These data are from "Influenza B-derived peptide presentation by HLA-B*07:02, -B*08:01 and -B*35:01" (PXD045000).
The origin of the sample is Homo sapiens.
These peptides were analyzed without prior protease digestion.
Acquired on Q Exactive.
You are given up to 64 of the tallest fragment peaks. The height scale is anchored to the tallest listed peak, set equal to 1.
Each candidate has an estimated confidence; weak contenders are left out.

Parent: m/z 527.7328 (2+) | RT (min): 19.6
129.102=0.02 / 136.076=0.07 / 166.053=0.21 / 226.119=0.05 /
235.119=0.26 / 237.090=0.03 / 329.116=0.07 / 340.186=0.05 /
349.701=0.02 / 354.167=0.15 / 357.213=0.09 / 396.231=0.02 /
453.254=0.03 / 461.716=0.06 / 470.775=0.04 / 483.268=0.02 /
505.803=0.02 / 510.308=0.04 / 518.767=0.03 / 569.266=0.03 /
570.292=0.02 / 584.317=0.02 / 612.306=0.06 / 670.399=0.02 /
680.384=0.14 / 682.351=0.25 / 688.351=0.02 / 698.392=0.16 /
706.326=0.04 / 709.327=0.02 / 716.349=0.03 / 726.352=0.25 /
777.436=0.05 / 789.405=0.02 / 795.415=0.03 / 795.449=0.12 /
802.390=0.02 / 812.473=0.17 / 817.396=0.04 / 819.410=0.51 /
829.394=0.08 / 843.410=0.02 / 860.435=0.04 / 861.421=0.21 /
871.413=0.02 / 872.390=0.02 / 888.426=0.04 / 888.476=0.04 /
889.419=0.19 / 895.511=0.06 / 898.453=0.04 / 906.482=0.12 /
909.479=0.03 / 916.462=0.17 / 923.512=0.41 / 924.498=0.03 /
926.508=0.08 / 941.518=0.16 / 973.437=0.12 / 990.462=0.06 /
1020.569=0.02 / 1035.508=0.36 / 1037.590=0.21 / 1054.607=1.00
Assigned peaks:
166.053  y1
329.116  y2
396.231  b4
483.268  b5
612.306  b6
726.352  b7
889.419  b8
709.327  b7-NH3
871.413  b8-H2O
872.390  b8-NH3
584.317  a6
861.421  a8
136.076  imm. Y
Ranked matches:
  RPAASENYM(+15.99), probability 90%
Modified residues: oxidation on M9 | Formula: C43H67N13O16S | Monoisotopic mass: 1053.4549 Da | Error: -3.7 ppm | Explained intensity: 17% | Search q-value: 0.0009 | From protein: General transcription factor IIF subunit 2 (GTF2F2, P13984) | Protein positions: 117-125 | Organism: Homo sapiens | Stretches of unproven order: R1-A4